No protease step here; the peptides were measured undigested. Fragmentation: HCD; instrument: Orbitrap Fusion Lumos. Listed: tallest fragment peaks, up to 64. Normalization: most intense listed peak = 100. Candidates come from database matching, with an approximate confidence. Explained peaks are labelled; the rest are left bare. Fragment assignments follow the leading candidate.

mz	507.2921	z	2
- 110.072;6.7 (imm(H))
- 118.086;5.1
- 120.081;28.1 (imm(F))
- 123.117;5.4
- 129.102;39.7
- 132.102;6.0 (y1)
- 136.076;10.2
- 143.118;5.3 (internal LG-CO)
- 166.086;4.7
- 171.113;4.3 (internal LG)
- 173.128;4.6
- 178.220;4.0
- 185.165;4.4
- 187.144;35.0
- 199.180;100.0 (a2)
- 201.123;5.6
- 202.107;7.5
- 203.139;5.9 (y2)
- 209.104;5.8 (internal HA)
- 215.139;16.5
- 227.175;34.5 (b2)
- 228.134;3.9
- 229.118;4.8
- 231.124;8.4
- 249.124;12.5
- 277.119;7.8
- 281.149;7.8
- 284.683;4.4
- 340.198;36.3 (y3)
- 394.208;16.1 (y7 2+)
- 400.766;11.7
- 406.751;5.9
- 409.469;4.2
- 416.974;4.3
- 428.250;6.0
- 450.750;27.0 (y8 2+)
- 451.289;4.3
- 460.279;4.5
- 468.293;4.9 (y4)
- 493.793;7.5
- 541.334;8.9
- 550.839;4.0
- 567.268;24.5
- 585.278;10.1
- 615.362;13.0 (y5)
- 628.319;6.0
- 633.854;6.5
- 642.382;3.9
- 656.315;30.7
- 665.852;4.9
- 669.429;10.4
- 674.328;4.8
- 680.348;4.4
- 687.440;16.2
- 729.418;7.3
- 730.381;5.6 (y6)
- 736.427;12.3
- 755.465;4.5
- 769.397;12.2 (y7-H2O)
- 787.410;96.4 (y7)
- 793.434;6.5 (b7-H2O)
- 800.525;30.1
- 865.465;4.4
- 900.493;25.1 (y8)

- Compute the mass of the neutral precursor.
  The neutral mass is 1012.570 Da, from (m/z − 1.00728) × 2.

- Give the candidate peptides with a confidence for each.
  LLGDFKHAL [firm]

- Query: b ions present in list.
  b2.

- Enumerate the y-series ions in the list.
  y1, y2, y3, y4, y5, y6, y7 and y8.

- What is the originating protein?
  Protein Shroom4 (SHROOM4, Q9ULL8), residues 1023 to 1031.